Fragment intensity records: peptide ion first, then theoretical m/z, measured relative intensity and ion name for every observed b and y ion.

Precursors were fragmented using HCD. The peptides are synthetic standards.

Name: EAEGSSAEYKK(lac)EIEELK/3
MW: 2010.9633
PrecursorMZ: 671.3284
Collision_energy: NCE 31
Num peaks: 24
147.113 79 y_1
201.087 69 b_2
260.197 35 y_2
330.130 9 b_3
389.239 21 y_3
518.282 24 y_4
526.730 2 b_10++
544.814 7 y_8++
561.215 7 b_6
626.345 22 y_9++
631.366 28 y_5
690.866 19 y_10++
726.385 24 y_11++
760.409 36 y_6
769.901 100 y_12++
813.417 31 y_13++
841.928 88 y_14++
906.449 49 y_15++
933.436 6 b_16++
941.968 11 y_16++
960.525 54 y_7
1088.620 5 y_8
1251.683 4 y_9
1380.726 7 y_10

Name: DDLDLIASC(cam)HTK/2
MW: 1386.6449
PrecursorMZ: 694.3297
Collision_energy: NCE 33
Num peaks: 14
147.113 100 y_1
231.061 15 b_2
248.160 33 y_2
344.145 11 b_3
385.219 8 y_3
459.172 26 b_4
545.250 7 y_4
572.256 7 b_5
632.282 9 y_5
703.319 27 y_6
756.377 12 b_7
816.403 16 y_7
929.487 13 y_8
1044.514 14 y_9

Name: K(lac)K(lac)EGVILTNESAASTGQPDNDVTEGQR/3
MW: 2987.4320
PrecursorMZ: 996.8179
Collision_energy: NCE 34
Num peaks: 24
175.119 21 y_1
201.123 5 b_2++
360.199 18 y_3
400.232 8 b_6++
401.239 14 b_2
489.242 9 y_4
507.298 6 b_8++
530.282 6 b_3
565.757 6 y_10++
587.304 7 b_4
590.289 20 y_5
628.840 11 b_10++
686.372 19 b_5
689.358 17 y_6
799.456 29 b_6
912.540 17 b_7
918.428 20 y_8
1013.588 6 b_8
1033.454 6 y_9
1130.507 100 y_10
1315.587 20 y_12
1416.635 9 y_13
1503.667 11 y_14
1574.704 7 y_15

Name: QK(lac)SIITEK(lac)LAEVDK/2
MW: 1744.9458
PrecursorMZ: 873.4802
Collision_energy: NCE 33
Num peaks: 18
147.113 27 y_1
262.140 34 y_2
329.182 50 b_2
361.208 25 y_3
416.214 22 b_3
490.251 33 y_4
529.298 9 b_4
536.798 4 b_8++
561.288 55 y_5
642.382 4 b_5
674.372 34 y_6
872.472 7 b_7
874.488 32 y_7
1003.531 22 y_8
1104.578 100 y_9
1217.662 71 y_10
1330.746 18 y_11
1417.778 56 y_12

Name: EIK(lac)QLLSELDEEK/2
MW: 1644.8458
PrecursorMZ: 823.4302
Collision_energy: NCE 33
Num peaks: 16
147.113 13 y_1
243.134 31 b_2
276.155 15 y_2
405.198 16 y_3
443.250 30 b_3
520.225 29 y_4
571.309 12 b_4
633.309 31 y_5
684.393 10 b_5
702.367 6 y_11++
762.352 22 y_6
849.384 100 y_7
962.468 97 y_8
1075.552 80 y_9
1203.610 44 y_10
1403.726 20 y_11

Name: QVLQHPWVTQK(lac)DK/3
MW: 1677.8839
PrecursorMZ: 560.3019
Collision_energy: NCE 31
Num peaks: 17
147.113 55 y_1
228.134 8 b_2
262.140 11 y_2
341.218 5 b_3
462.256 26 y_3
469.277 5 b_4
537.285 79 y_8++
590.314 35 y_4
605.814 42 y_9++
691.362 100 y_5
726.386 15 y_11++
775.920 15 y_12++
790.430 68 y_6
976.510 12 y_7
988.536 4 b_8
1073.563 46 y_8
1210.621 10 y_9

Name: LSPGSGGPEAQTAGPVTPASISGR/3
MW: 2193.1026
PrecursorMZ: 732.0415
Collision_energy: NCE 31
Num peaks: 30
175.119 70 y_1
201.123 44 b_2
232.140 8 y_2
298.176 50 b_3
319.172 7 y_3
344.193 38 y_7++
355.198 21 b_4
394.717 14 y_8++
432.257 2 y_4
444.251 1 y_9++
492.777 6 y_10++
499.251 5 b_6
519.289 3 y_5
521.288 4 y_11++
556.273 1 b_7
590.326 19 y_6
607.330 13 y_13++
687.378 100 y_7
782.368 3 b_9
788.426 51 y_8
853.405 12 b_10
876.947 4 y_19++
887.495 7 y_9
981.464 14 b_11
984.547 22 y_10
1041.569 60 y_11
1112.606 12 y_12
1153.548 1 b_13
1210.570 11 b_14
1213.654 7 y_13

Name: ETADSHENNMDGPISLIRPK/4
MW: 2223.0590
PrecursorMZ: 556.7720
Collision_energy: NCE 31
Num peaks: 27
147.113 9 y_1
231.098 10 b_2
244.166 28 y_2
302.135 1 b_3
308.539 6 y_8+++
313.721 1 y_5++
327.547 5 y_9+++
357.237 4 y_6++
400.267 22 y_3
409.569 2 y_11+++
413.779 4 y_7++
462.305 18 y_8++
490.816 32 y_9++
513.351 40 y_4
548.330 62 y_10++
565.214 6 b_10++
603.309 6 y_16+++
613.850 8 y_11++
626.435 46 y_5
641.651 10 y_17+++
651.239 5 b_12++
713.467 100 y_6
792.414 6 y_14++
826.551 10 y_7
923.604 4 y_8
980.625 4 y_9
1095.652 5 y_10

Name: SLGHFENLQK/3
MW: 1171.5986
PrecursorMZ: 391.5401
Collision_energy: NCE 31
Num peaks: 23
147.113 79 y_1
201.123 31 b_2
251.653 1 y_4++
258.145 28 b_3
275.171 17 y_2
316.174 2 y_5++
336.161 6 b_6++
388.255 5 y_3
393.182 2 b_7++
395.204 10 b_4
449.725 5 b_8++
458.238 29 y_7++
486.749 100 y_8++
502.298 25 y_4
542.272 2 b_5
543.291 24 y_9++
631.341 18 y_5
671.315 7 b_6
778.409 59 y_6
785.358 4 b_7
898.442 1 b_8
915.468 1 y_7
972.490 1 y_8